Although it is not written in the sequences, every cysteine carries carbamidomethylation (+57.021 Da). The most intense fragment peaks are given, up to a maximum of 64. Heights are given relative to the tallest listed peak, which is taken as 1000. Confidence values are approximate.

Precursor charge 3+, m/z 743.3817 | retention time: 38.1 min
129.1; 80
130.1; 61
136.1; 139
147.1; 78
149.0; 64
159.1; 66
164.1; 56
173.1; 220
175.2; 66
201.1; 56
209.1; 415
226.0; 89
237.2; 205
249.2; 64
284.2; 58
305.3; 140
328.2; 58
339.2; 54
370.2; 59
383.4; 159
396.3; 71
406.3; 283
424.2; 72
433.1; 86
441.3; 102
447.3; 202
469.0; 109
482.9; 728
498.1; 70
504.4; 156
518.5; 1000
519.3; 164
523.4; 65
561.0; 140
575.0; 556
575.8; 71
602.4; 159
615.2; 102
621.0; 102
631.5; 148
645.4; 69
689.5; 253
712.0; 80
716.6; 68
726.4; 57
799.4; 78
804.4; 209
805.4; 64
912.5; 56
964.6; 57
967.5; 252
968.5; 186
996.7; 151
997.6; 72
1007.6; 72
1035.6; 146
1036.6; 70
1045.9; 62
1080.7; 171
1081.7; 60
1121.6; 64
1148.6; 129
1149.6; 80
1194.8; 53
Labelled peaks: 129.1 = y1-18; 136.1 = imm. Y; 147.1 = y1; 209.1 = a2; 237.2 = b2; 305.3 = y3; 383.4 = b7^2; 406.3 = y4; 447.3 = b8^2; 482.9 = b9^2; 518.5 = b10^2; 575.0 = b11^2; 602.4 = y6; 631.5 = b12^2; 689.5 = y7; 804.4 = y8; 805.4 = y8 isotope; 964.6 = b9; 967.5 = y9; 968.5 = y9 isotope; 996.7 = y19^2; 1035.6 = b10; 1036.6 = b10 isotope; 1080.7 = y10; 1081.7 = y10 isotope; 1148.6 = b11; 1149.6 = b11 isotope
Interpretation: HVAERGDQAALIYDSPVTGTK, 99%
Mods: none | Chemical formula: C96H154N28O33 | Calculated mass: 2227.1233 Da | Error: -0.0 ppm | Organism: Mycolicibacterium smegmatis

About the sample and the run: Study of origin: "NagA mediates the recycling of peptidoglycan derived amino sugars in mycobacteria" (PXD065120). Sample from Mycolicibacterium smegmatis. The sample: material: whole cells; medium: Middlebrook 7H9; time: mid-exponential phase (OD600 0.8); genotype: wild type. Peptides were produced with trypsin as the protease. Data acquired on Orbitrap Fusion. Fragments were measured at unit resolution, so match them within 0.5 m/z.